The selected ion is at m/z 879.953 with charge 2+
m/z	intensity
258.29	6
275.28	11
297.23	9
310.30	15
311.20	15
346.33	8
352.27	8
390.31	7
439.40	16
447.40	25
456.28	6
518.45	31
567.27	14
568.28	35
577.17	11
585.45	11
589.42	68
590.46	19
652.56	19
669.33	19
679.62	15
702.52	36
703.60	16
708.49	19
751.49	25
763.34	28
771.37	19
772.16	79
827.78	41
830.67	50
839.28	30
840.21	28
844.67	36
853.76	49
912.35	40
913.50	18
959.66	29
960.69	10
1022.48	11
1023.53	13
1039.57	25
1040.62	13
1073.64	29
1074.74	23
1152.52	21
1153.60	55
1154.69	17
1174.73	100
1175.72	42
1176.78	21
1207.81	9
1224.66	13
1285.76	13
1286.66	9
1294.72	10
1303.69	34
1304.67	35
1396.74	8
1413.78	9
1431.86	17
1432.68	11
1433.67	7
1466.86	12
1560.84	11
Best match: QAQQETNEQIAATAKK
Confidence: high, 99%
Molecular formula: C72H123N23O28
Share of listed intensity explained: 64%
Backbone bonds with an ion: 12 of 15
Neutral mass: 1757.891 Da
Order taken from the database: Q1-Q3
Fragment ions: 1174.73 y11, 589.42 y6, 1153.60 b10-NH3, 830.67 y8, 1175.72 y11 M+1, 702.52 y7, 568.28 b5-NH3, 1304.67 y12 M+1, 1303.69 y12, 518.45 y5, 1073.64 y10, 959.66 y9, 1039.57 b9-H2O, 447.40 y4, 1074.74 y10 M+1, 1152.52 b10-H2O, 590.46 y6 M+1, 669.33 b6-NH3, 652.56 y12^2+, 1431.86 y13, 1154.69 b10-NH3 M+1, 439.40 b4-NH3, 703.60 y7 M+1, 311.20 b3-NH3, 310.30 b3-H2O, 567.27 b5-H2O, 1224.66 b11-NH3, 1040.62 b9-H2O M+1, 1285.76 y12-H2O, 1466.86 b14-H2O, 585.45 b5, 1432.68 y13 M+1, 275.28 y2, 1294.72 b12-H2O, 960.69 y9 M+1, 1413.78 b13, 1286.66 y12-H2O M+1, 346.33 y3, 1396.74 b13-NH3, 456.28 b4, 258.29 y2-NH3

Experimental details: The protease used was trypsin. What were the spectra measured on? LTQ Orbitrap Velos. The fragment scans are low resolution (about ±0.5 m/z).